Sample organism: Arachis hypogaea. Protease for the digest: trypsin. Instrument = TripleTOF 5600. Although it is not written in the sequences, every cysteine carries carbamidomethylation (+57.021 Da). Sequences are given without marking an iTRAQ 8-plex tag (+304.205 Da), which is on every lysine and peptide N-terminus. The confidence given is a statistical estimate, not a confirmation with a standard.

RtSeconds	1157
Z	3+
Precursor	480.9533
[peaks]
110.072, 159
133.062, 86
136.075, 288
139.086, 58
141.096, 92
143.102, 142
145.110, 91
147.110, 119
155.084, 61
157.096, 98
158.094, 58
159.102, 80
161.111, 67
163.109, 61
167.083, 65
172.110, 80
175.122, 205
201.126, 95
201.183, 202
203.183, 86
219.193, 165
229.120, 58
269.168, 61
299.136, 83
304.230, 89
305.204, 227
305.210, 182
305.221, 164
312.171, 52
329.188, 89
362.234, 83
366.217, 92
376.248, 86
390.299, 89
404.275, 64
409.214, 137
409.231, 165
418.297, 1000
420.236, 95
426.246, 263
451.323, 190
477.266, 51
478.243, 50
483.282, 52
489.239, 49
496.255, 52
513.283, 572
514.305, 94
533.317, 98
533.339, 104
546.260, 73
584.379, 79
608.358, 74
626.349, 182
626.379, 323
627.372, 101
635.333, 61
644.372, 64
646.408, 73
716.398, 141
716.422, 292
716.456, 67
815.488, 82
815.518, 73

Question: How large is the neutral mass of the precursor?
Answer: (m/z − 1.00728) × 3 = 1439.838 Da.

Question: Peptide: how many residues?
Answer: Residue count: 11.

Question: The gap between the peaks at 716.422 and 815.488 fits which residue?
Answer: Peak-to-peak difference 99.066; matches valine (V), residue mass 99.068.

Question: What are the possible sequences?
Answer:
- LPSNVLSPPGR [0.99]

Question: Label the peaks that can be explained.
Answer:
y1-NH3+: 158.094
y1+: 175.122
internal-PSN: 299.136
whole tag: 305.210
y3-NH3+: 312.171
y3+: 329.188
a1+: 390.299
y4-NH3+: 409.214
b1+: 418.297
y8++: 420.236
y4+: 426.246
y5-NH3+: 496.255
y5+: 513.283
b3-H2O+: 584.379
y6-H2O+: 608.358
b4+: 716.422
b5+: 815.488

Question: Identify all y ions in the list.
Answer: y1, y3, y4, y5 and y8.

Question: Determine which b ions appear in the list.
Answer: b1, b4 and b5.